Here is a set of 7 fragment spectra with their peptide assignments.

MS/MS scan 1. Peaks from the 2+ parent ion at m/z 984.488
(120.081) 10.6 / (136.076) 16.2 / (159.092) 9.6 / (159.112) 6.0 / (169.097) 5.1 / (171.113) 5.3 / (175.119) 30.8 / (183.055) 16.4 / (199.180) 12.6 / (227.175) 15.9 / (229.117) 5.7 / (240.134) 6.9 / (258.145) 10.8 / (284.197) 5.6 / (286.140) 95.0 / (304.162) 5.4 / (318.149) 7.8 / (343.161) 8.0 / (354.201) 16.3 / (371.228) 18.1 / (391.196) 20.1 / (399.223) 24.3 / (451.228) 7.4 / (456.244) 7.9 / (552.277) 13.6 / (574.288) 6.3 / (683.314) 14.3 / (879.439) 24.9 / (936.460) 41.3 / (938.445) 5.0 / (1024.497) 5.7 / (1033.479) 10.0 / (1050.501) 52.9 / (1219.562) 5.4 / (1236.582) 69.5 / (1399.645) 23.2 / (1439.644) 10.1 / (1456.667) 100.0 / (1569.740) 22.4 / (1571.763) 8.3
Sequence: GDLLLGYWNGPVMTFER (0.99)
Mods: none | Calculated monoisotopic mass: 1966.9611 Da
Explained peaks: 120.081 -> Imm-F; 136.076 -> Imm-Y; 159.092 -> Imm-W; 171.113 -> LG internal; 175.119 -> y1; 199.180 -> LL-CO internal; 227.175 -> LL internal; 229.117 -> DL internal; 258.145 -> a3; 284.197 -> LLG internal; 286.140 -> b3; 304.162 -> y2; 371.228 -> a4; 399.223 -> b4; 451.228 -> y3; 552.277 -> y4; 683.314 -> y5; 879.439 -> y7; 936.460 -> y8; 1033.479 -> y9-NH3; 1050.501 -> y9; 1219.562 -> y10-NH3; 1236.582 -> y10; 1399.645 -> y11; 1439.644 -> y12-NH3; 1456.667 -> y12; 1569.740 -> y13

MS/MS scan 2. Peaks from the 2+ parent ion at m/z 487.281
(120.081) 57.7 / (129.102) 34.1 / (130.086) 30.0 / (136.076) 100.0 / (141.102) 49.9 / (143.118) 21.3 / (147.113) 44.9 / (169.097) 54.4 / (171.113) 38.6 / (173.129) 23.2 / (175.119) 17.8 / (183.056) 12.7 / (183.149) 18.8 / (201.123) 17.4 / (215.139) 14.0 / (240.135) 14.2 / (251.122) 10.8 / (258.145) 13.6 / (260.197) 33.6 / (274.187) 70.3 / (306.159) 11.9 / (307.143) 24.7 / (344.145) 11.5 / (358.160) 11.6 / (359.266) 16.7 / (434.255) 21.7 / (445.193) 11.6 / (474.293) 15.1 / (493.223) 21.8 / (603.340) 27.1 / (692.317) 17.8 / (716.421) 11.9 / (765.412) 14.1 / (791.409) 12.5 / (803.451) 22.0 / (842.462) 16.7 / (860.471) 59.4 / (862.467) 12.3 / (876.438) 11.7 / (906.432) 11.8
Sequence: LGSLEDVLK (0.99)
Mods: none | Calculated monoisotopic mass: 972.5492 Da
Explained peaks: 129.102 -> y1-H2O; 130.086 -> y1-NH3; 143.118 -> a2; 147.113 -> y1; 171.113 -> b2; 240.135 -> b3-H2O; 258.145 -> b3; 260.197 -> y2; 344.145 -> EDV internal; 358.160 -> LED internal; 359.266 -> y3; 445.193 -> SLED internal; 474.293 -> y4; 603.340 -> y5; 716.421 -> y6; 803.451 -> y7; 842.462 -> y8-H2O; 860.471 -> y8

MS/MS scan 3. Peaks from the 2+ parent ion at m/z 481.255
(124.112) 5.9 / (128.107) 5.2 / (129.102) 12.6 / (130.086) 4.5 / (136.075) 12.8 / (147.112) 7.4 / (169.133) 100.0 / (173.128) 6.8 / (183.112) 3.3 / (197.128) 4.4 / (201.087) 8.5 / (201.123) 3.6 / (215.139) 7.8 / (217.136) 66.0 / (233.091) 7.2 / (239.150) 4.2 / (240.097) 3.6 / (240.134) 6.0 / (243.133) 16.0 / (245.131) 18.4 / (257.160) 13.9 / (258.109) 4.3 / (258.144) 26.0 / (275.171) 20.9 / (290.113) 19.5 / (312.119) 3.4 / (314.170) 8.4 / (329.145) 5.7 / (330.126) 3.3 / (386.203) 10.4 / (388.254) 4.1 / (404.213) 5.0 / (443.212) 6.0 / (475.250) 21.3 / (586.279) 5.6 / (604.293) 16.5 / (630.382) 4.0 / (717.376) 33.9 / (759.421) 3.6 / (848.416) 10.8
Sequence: LMLEAEQK (0.99)
Mods: none | Calculated monoisotopic mass: 960.4950 Da
Explained peaks: 129.102 -> y1-H2O; 130.086 -> y1-NH3; 147.112 -> y1; 201.087 -> EA internal; 215.139 -> LE-CO internal; 217.136 -> a2; 240.097 -> EQ-H2O internal; 243.133 -> LE internal; 245.131 -> b2; 257.160 -> y2-H2O; 258.109 -> EQ internal; 258.144 -> y2-NH3; 275.171 -> y2; 312.119 -> EAE-H2O internal; 314.170 -> LEA internal; 329.145 -> AEQ internal; 330.126 -> EAE internal; 386.203 -> y3-H2O; 404.213 -> y3; 443.212 -> LEAE internal; 475.250 -> y4; 586.279 -> y5-H2O; 604.293 -> y5; 717.376 -> y6; 848.416 -> y7

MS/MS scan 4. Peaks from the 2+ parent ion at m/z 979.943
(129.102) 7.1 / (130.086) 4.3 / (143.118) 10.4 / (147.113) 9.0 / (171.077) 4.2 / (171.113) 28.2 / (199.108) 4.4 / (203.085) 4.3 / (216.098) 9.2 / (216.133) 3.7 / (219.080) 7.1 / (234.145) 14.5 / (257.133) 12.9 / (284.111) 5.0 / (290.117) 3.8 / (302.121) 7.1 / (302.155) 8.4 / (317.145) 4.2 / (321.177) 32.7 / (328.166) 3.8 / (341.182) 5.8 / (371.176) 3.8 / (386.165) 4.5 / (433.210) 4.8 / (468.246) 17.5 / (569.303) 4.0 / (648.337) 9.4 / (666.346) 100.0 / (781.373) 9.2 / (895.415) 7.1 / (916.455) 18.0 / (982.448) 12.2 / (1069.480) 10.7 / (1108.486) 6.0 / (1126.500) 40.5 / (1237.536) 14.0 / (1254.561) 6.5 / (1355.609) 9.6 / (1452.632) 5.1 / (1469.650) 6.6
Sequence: VAMSTNTQGSSNDPTFSSK (0.99)
Mods: none | Calculated monoisotopic mass: 1957.8687 Da
Explained peaks: 129.102 -> y1-H2O; 130.086 -> y1-NH3; 143.118 -> a2; 147.113 -> y1; 171.113 -> b2; 199.108 -> PT internal; 203.085 -> AM internal; 216.098 -> TN internal; 216.133 -> y2-H2O; 219.080 -> MS internal; 234.145 -> y2; 290.117 -> AMS internal; 302.155 -> b3; 317.145 -> TNT internal; 321.177 -> y3; 371.176 -> b4-H2O; 433.210 -> PTFS internal; 468.246 -> y4; 648.337 -> y6-H2O; 666.346 -> y6; 781.373 -> y7; 895.415 -> y8; 982.448 -> y9; 1069.480 -> y10; 1108.486 -> y11-H2O; 1126.500 -> y11; 1237.536 -> y12-NH3; 1254.561 -> y12; 1355.609 -> y13; 1452.632 -> y14-NH3; 1469.650 -> y14

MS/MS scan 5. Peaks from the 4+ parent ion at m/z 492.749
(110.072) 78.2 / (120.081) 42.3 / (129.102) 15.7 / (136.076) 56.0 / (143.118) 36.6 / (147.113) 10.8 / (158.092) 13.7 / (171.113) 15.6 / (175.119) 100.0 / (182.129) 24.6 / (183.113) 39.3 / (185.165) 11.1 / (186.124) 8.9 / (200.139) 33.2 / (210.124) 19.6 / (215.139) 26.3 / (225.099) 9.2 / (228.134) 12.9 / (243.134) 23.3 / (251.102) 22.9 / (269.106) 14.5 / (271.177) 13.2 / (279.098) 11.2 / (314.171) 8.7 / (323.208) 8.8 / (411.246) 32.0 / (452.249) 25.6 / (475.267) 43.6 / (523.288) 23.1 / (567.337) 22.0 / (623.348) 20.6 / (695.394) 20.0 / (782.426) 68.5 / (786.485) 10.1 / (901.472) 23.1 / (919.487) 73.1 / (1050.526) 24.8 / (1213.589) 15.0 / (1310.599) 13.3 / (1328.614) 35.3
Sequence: QVLEAVDYMHSQGVVHR (0.99)
Mods: none | Calculated monoisotopic mass: 1966.9683 Da
Explained peaks: 110.072 -> Imm-H; 136.076 -> Imm-Y; 143.118 -> AV-CO internal; 158.092 -> y1-NH3; 171.113 -> AV internal; 175.119 -> y1; 200.139 -> a2; 210.124 -> b2-H2O; 215.139 -> LE-CO internal; 225.099 -> HS internal; 228.134 -> b2; 243.134 -> LE internal; 251.102 -> DY-CO internal; 269.106 -> MH internal; 279.098 -> DY internal; 314.171 -> LEA internal; 323.208 -> b3-H2O; 411.246 -> y3; 452.249 -> b4-H2O; 523.288 -> b5-H2O; 567.337 -> y5; 695.394 -> y6; 782.426 -> y7; 901.472 -> y8-H2O; 919.487 -> y8; 1050.526 -> y9; 1213.589 -> y10; 1310.599 -> y11-H2O; 1328.614 -> y11

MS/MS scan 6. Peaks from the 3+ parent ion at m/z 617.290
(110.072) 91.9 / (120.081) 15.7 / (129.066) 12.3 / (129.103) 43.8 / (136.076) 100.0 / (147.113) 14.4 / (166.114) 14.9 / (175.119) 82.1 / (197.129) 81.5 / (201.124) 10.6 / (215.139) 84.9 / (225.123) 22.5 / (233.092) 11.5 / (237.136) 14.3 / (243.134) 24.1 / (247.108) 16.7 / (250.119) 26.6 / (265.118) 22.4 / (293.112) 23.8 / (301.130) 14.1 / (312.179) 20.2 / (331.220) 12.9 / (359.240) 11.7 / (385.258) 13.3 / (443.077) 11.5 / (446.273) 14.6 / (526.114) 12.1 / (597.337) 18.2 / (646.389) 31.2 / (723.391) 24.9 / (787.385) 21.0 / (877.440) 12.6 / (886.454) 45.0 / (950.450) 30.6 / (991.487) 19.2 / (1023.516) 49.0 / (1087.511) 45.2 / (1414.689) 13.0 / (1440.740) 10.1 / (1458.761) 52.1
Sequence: ELEYEVHYTNM[Oxidation]IHR (0.90)
Mods: oxidation on M11 | Calculated monoisotopic mass: 1848.8465 Da
Explained peaks: 110.072 -> Imm-H; 136.076 -> Imm-Y; 175.119 -> y1; 215.139 -> a2; 225.123 -> b2-H2O; 237.136 -> VH internal; 243.134 -> b2; 247.108 -> YT-H2O internal; 265.118 -> YT internal; 293.112 -> EY internal; 301.130 -> HY internal; 312.179 -> y2; 723.391 -> y6-CH4SO; 787.385 -> y6; 886.454 -> y7-CH4SO; 950.450 -> y7; 1023.516 -> y8-CH4SO; 1087.511 -> y8; 1414.689 -> y11-CH4SO

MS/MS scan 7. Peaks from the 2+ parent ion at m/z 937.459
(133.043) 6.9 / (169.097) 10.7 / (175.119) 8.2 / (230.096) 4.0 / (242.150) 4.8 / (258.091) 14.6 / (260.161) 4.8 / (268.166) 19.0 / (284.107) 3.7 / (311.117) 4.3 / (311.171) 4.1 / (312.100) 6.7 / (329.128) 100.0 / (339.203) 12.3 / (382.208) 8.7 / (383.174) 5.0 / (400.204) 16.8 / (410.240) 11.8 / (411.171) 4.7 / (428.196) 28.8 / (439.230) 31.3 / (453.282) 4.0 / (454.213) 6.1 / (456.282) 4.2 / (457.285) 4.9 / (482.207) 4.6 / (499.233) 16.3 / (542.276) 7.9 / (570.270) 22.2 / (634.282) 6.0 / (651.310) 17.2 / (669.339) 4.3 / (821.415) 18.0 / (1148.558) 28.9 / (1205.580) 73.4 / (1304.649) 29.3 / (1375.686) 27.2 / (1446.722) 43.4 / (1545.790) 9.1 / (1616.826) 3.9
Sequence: C[Carbamidomethyl]PAVAAVGPTEGLPDYTR (0.99)
Mods: carbamidomethylation on C1 | Calculated monoisotopic mass: 1872.9040 Da
Explained peaks: 133.043 -> a1; 169.097 -> PA internal; 175.119 -> y1; 230.096 -> a2; 242.150 -> AVA internal; 258.091 -> b2; 268.166 -> PAV internal; 311.117 -> b3-H2O; 329.128 -> b3; 339.203 -> PAVA internal; 400.204 -> a4; 410.240 -> PAVAA internal; 428.196 -> b4; 439.230 -> y3; 499.233 -> b5; 542.276 -> a6; 570.270 -> b6; 634.282 -> y5-NH3; 651.310 -> y5; 669.339 -> b7; 821.415 -> y7; 1148.558 -> y10; 1205.580 -> y11; 1304.649 -> y12; 1375.686 -> y13; 1446.722 -> y14; 1545.790 -> y15; 1616.826 -> y16

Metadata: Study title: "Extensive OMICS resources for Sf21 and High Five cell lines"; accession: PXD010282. Species listed for the study: Spodoptera frugiperda and Trichoplusia ni. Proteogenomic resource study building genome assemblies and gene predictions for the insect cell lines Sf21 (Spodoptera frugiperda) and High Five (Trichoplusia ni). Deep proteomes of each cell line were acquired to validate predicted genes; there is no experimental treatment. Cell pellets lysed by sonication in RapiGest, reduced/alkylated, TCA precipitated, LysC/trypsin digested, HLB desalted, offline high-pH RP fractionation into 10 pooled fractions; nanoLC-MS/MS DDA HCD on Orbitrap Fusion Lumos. Protein cleavage by trypsin. Where isotope peaks gave a fragment's charge, it was converted to its singly charged m/z.